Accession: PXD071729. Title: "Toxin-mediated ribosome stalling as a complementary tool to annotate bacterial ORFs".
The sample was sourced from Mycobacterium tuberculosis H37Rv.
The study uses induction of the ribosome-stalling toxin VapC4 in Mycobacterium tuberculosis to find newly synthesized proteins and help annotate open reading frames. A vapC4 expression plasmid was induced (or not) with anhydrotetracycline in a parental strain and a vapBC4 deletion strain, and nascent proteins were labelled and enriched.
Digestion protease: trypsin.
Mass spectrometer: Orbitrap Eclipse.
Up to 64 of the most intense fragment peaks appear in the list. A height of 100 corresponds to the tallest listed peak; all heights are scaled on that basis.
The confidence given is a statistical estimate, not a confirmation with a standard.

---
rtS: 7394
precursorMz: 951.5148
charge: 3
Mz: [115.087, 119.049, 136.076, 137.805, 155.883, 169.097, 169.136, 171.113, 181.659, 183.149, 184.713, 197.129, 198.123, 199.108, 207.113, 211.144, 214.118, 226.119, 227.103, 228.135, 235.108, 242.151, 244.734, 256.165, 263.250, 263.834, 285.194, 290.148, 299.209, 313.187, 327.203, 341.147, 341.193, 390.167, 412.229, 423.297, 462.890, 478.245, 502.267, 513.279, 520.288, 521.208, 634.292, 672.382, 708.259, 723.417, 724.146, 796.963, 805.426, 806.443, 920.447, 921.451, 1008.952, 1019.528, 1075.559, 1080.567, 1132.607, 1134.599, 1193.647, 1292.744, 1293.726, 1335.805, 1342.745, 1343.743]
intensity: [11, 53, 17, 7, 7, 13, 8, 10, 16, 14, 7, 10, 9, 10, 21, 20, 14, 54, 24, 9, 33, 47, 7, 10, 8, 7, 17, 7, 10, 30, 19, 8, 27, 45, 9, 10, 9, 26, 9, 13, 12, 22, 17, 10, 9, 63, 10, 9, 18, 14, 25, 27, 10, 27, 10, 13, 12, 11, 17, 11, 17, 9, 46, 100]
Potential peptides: {"VAAALPEYMLPAAYVVLDEIPITAHGK": 0.90}
Modifications: none
Calculated mass: 2851.5194 Da
Explained intensity: 34%
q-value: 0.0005
Species: Mycobacterium tuberculosis
Neutral mass: 2851.523 Da
Ions assigned:
  136.076 Y immonium
  171.113 b2
  214.118 internal AAA
  242.151 b3
  256.165 internal AAL
  285.194 a4
  313.187 b4
  327.203 internal AAAL
  341.193 y3
  390.167 internal PEY
  412.229 y4
  502.267 internal PAAYV
  513.279 y5
  520.288 internal PITAH
  521.208 internal PEYM
  634.292 internal PEYML
  723.417 y7
  1080.567 y10
  1193.647 y11
Further peaks fit a co-eluting peptide: YAVPQPLLVDIVDTMAR [z=2] - b2 235.108, y4 478.245, y7 805.426, y8 920.447, y10 1132.607, y12 1342.745